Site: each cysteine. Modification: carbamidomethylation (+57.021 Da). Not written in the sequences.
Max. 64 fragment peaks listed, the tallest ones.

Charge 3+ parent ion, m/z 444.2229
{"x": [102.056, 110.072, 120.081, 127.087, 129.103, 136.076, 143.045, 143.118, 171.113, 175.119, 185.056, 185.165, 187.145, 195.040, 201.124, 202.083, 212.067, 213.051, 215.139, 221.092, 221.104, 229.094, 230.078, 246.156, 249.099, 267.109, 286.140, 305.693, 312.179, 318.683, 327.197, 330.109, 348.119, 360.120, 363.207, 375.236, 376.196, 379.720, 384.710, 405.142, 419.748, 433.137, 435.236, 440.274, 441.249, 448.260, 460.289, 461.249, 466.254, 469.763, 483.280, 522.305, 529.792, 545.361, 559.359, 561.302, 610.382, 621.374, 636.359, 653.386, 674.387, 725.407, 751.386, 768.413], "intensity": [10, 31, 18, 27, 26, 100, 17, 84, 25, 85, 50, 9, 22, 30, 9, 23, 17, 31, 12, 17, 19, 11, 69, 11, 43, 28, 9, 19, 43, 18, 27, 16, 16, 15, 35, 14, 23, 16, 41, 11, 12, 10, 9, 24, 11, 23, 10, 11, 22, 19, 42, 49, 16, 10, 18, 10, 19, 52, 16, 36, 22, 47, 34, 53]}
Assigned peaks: 175.119 is y1, 312.179 is y2, 483.280 is y3, 653.386 is y5, 327.197 is y5²⁺, 768.413 is y6, 384.710 is y6²⁺, 441.249 is y7²⁺, 469.763 is y8²⁺, 230.078 is b2, 466.254 is y3-NH3, 636.359 is y5-NH3, 318.683 is y5-NH3²⁺, 751.386 is y6-NH3, 376.196 is y6-NH3²⁺, 461.249 is y8-NH3²⁺, 212.067 is b2-H2O, 213.051 is b2-NH3, 433.137 is b4-NH3, 202.083 is a2, 143.118 is internal GI-CO, 171.113 is internal GI, 221.092 is internal YG, 286.140 is internal GID, 110.072 is imm H, 136.076 is imm Y
Best candidate: DNYGIDGIK[Carbamyl]HR (very likely)
Chemical formula: C56H87N19O19; Theoretical neutral mass: 1329.6426 Da; Precursor mass error: +3.2 ppm; From protein: Probable GTP-binding protein EngB (engB, Q6LXQ9); Order not fixed by the main ion series: D1-N2, G7-I8

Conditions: Organism of origin: Methanococcus maripaludis. Experimental condition: strain: JJ (DSM 2067); genome: CP026606; material: cells; medium: McSe medium. Proteins were digested with trypsin. For these measurements the instrument was Q Exactive and fragmentation was done by HCD.